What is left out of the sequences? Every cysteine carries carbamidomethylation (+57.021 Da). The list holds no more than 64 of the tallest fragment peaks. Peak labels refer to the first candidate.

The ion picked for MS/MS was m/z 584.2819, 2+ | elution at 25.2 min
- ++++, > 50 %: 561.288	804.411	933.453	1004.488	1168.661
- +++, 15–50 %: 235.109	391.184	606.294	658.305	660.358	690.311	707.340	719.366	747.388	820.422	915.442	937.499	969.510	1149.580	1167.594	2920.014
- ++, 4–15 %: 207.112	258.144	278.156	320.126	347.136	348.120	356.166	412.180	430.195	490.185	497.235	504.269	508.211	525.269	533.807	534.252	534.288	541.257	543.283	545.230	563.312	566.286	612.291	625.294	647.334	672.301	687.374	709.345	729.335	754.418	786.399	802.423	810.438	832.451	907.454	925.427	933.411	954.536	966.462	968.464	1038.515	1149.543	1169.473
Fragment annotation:
m/z 933.453: y9
m/z 804.411: y8
m/z 561.288: y5
m/z 1004.488: y10
m/z 660.358: y6
m/z 747.388: y7
m/z 915.442: y9-H2O
m/z 391.184: y3
m/z 235.109: b2
m/z 543.283: y5-H2O
m/z 508.211: b5
m/z 504.269: y4
m/z 786.399: y8-H2O
m/z 258.144: y2-H2O
m/z 207.112: a2
Top hit: YAEGSVGLDEK
ID confidence: 0.99
Competing matches: none close
Molecular formula: C50H78N12O20; Calculated mass: 1166.5455 Da; Error: +3.2 ppm; Matched intensity: 44%; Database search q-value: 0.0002; Order taken from the database: D9-K11

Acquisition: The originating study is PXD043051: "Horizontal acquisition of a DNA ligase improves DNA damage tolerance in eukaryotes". Source species: Adineta vaga. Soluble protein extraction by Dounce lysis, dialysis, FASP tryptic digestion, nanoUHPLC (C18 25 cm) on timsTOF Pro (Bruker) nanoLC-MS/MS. Sample conditions: material: whole animal soluble protein extract. Digestion was done with trypsin. Spectra were acquired on timsTOF Pro.